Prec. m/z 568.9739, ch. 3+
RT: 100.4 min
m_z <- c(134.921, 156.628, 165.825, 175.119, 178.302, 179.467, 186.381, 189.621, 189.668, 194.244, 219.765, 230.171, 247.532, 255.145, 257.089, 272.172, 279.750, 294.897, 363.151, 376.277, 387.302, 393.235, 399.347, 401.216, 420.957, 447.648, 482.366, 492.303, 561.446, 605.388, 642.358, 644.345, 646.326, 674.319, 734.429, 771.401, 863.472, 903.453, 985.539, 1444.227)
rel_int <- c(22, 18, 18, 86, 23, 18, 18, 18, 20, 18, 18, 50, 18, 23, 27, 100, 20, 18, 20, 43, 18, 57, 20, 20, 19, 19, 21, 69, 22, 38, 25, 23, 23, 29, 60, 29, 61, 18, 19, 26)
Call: (tmt)-YVLEEAEQLEPR
Reliability: confident
Not ruled out: n/a
Monoisotopic mass: 1703.8933 Da | Error: +3.8 ppm | Share of listed intensity explained: 51% | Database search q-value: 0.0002 | Taxon: Mus musculus
Assignments: 175.119 (y1) | 230.171 (intact tag) | 255.145 (y2-NH3) | 272.172 (y2) | 393.235 (b1) | 401.216 (y3) | 492.303 (b2) | 605.388 (b3) | 642.358 (y5) | 734.429 (b4) | 771.401 (y6) | 863.472 (b5)

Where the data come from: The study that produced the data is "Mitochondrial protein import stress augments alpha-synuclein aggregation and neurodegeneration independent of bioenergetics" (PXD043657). Biological source: Mus musculus. The sample: material: spinal cord, Triton X-100 insoluble fraction; extract: 0.5% Triton X-100 insoluble fraction. Digestion protease: trypsin. Acquisition instrument: Orbitrap Fusion Lumos.